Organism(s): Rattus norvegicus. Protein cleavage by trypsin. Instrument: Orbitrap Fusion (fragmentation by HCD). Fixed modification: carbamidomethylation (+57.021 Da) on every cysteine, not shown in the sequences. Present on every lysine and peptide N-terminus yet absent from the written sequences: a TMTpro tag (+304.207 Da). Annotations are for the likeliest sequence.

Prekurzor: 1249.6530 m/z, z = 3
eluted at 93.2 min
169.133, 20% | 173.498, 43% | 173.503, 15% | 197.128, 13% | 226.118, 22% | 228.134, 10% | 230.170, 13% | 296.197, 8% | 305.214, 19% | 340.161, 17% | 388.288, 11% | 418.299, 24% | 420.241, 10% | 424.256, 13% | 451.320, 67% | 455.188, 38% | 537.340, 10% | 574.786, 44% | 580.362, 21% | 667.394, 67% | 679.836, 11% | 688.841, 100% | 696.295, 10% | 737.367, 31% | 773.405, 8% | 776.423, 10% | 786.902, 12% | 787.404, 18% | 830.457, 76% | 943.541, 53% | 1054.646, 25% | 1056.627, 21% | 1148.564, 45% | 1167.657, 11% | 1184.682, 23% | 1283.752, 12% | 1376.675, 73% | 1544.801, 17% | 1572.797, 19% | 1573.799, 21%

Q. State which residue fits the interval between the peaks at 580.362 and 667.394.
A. Gap 87.032: serine (S), residue mass 87.032.

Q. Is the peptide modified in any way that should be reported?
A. No, there is none to report.

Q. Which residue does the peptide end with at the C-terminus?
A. K = lysine.

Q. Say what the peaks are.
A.
451.320 y1 +K
580.362 y2 +E
667.394 y3 +S
830.457 y4 +Y
943.541 y5 +I
1056.627 y6 +I
1184.682 y7 +Q
1283.752 y8 +V
420.241 b1 +D
776.423 b4 +RAE
1148.564 b7 +WAD
574.786 b7²⁺
1376.675 b9 +ID
688.841 b9²⁺
737.367 b10²⁺ +P
1572.797 b11 +V
786.902 b11²⁺
1167.657 y7-NH3
679.836 b9-H2O²⁺
1544.801 a11
169.133 internal PV-CO
197.128 internal PV
226.118 internal PQ
228.134 internal VQ
296.197 internal PVV
340.161 internal PQN
424.256 internal PVVQ
455.188 internal PQND
537.340 internal PVVQI
305.214 whole tag
787.404 b11²⁺ 13C
1573.799 b11 13C

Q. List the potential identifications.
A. DRAEWADIDPVPQNDGPSPVVQIIYSEK - 0.99